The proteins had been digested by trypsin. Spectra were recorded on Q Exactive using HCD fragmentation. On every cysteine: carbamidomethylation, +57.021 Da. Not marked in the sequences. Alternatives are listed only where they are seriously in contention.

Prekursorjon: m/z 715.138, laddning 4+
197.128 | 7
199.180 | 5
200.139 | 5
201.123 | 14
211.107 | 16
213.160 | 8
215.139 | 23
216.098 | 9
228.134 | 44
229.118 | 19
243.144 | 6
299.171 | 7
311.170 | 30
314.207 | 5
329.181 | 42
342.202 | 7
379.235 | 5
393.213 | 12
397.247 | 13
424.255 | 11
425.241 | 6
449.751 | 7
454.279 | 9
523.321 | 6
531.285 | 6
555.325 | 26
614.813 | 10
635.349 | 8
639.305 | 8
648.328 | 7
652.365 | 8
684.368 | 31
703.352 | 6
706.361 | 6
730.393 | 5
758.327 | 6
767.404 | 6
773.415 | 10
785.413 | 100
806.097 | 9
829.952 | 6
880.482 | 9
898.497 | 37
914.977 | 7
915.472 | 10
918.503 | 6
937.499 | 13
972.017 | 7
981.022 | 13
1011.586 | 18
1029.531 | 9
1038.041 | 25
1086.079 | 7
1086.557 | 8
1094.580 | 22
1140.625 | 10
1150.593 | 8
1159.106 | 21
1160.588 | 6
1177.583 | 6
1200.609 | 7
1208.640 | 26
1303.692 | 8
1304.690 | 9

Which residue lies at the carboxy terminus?
K (lysine).

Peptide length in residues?
25 residues in total.

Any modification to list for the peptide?
No modification to report.

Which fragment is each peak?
{"y4": 454.279, "y5": 555.325, "y6": 684.368, "y7": 785.413, "y7(2+)": 393.213, "y8": 898.497, "y8(2+)": 449.751, "y9": 1011.586, "y10": 1140.625, "y11": 1303.692, "y13(2+)": 773.415, "y14(2+)": 829.952, "y15(2+)": 880.482, "y16(2+)": 937.499, "y17(2+)": 981.022, "y18(2+)": 1038.041, "y19(2+)": 1094.580, "y20(2+)": 1159.106, "y21(2+)": 1208.640, "y21(3+)": 806.097, "b2": 228.134, "b3": 329.181, "y7-H2O": 767.404, "y18-NH3(2+)": 1029.531, "y19-NH3(2+)": 1086.079, "y20-NH3(2+)": 1150.593, "b2-NH3": 211.107, "b3-H2O": 311.170, "b4-H2O": 424.255, "b4-NH3": 425.241, "b5-H2O": 523.321, "b6-H2O": 652.365, "b16-H2O(2+)": 914.977, "b17-NH3(2+)": 972.017, "a2": 200.139, "int. TI-H2O": 197.128, "int. VE-CO": 201.123, "int. IV": 213.160, "int. TI": 215.139, "int. NT": 216.098, "int. VE": 229.118, "int. NK": 243.144, "int. TIV": 314.207, "int. IVE": 342.202, "b16-H2O(2+) 13C": 915.472, "y11 13C": 1304.690}

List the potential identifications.
LNTIVELNSNTINKYELITETGHLK
Estimated probability: 99%

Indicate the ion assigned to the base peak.
It is y7 at m/z 785.413: the last 7 residues (TETGHLK), charge 1+.

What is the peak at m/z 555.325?
The ion observed at m/z 555.325 is y5. It represents the last 5 residues (TGHLK), charge 1+.